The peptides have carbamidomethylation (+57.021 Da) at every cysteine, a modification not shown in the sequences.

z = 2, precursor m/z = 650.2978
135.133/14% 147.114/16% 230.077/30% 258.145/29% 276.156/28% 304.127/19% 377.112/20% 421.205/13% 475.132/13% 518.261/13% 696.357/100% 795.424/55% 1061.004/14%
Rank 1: GGDM[Oxidation]QVGTYVEK (almost certain, 99%)
Modifications: oxidation on M4
Chemical formula: C54H86N14O21S
Cleavages seen: 6 of 11
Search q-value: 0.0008
From protein: NADH-ubiquinone oxidoreductase 75 kDa subunit, mitochondrial (BV898_03463, A0A1W0X5F7)
Location: 231-242
Protein's organism: Hypsibius exemplaris
Observed mass: 1298.581 Da
Order not fixed by the main ion series: G1-D3, G7-V10
Matched peaks:
147.114 y1
230.077 b3
258.145 y2-H2O
276.156 y2
377.112 b4
421.205 internal VGTY
696.357 y6
795.424 y7

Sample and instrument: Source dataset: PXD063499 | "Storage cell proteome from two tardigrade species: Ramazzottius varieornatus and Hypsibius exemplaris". Species in the dataset: Ramazzottius varieornatus and Hypsibius exemplaris. Sample conditions: material: storage cells; treatment: starved 48 h. Protein digestion was performed with trypsin. Tandem mass spectra were obtained on Orbitrap Exploris 480 by means of HCD fragmentation.